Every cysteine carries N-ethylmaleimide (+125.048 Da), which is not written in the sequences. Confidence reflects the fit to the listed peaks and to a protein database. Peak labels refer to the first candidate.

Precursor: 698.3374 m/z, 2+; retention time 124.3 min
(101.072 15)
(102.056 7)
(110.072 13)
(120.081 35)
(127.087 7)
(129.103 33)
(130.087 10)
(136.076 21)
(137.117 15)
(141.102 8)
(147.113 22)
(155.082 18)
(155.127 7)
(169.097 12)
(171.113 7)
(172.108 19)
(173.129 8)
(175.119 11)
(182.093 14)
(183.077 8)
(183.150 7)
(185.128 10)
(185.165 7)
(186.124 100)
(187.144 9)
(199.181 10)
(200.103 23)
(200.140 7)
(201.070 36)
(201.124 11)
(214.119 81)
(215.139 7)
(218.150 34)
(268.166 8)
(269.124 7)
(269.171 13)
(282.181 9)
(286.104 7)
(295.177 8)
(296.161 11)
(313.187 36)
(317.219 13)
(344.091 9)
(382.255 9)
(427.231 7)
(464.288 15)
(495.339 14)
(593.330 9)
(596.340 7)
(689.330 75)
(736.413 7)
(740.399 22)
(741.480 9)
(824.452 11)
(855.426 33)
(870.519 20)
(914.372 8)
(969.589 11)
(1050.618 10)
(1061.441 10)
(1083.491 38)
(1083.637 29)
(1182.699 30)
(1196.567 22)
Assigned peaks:
- 147.113: y1
- 218.150: y2
- 317.219: y3
- 464.288: y4
- 593.330: y5
- 740.399: y6
- 855.426: y7
- 1083.491: y8
- 1196.567: y9
- 200.103: b2
- 313.187: b3
- 129.103: y1-H2O
- 130.087: y1-NH3
- 200.140: y2-H2O
- 201.124: y2-NH3
- 182.093: b2-H2O
- 183.077: b2-NH3
- 295.177: b3-H2O
- 296.161: b3-NH3
- 914.372: b7-H2O
- 1061.441: b8-H2O
- 101.072: a1
- 172.108: a2
- 689.330: p-H2O++
- 171.113: internal-VA
- 185.128: internal-AL
- 344.091: internal-CD
- 102.056: immonium E
- 120.081: immonium F
Rank 1: QALCDFEFVAK (prob. 99%)
Molecular formula: C64H94N14O19S
Backbone bonds with an ion: 9 of 10
Taxon: Drosophila melanogaster
Observed mass: 1394.660 Da

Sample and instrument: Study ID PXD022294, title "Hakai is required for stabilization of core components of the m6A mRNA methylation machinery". organism=Drosophila melanogaster. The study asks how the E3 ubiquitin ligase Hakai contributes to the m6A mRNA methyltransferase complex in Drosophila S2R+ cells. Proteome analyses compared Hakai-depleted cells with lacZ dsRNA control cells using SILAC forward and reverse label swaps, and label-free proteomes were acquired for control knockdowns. Recorded for this sample: strain: S2R+; material: cells; silac mix: Hakai knockdown (heavy) vs lacZ control knockdown (light), forward. The peptides result from digestion with trypsin. Instrument = Q Exactive Plus; fragmentation = HCD.